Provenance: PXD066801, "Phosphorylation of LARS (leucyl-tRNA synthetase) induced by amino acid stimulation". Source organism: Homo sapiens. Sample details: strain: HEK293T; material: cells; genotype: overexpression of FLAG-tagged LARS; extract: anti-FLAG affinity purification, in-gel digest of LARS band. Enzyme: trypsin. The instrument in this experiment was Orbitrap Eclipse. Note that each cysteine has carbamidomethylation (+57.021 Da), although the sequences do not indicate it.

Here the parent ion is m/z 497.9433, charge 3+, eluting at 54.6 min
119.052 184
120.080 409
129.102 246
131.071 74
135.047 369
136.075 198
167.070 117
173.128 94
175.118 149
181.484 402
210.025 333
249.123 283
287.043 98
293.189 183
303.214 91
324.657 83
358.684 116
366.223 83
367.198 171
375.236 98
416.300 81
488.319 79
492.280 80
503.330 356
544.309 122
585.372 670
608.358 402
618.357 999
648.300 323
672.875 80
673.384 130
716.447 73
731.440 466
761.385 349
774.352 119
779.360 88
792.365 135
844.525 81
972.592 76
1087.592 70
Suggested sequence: FEKDQIIDSLKR
Match probability: 99%
Modified residues: none | Precursor error: -0.8 ppm | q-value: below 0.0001 | Protein match: SCY1-like protein 2 (SCYL2, Q6P3W7) | Residues: 77-88 | Measured neutral mass: 1490.808 Da
Assignments: F immonium 120.080; y1 175.118; a2 249.123; y2 303.214; b5²⁺ 324.657; y6²⁺ 366.223; y3 416.300; y4 503.330; y9²⁺ 544.309; y10²⁺ 608.358; y5 618.357; b5 648.300; y11²⁺ 672.875; y6 731.440; b6 761.385; y7 844.525; y8 972.592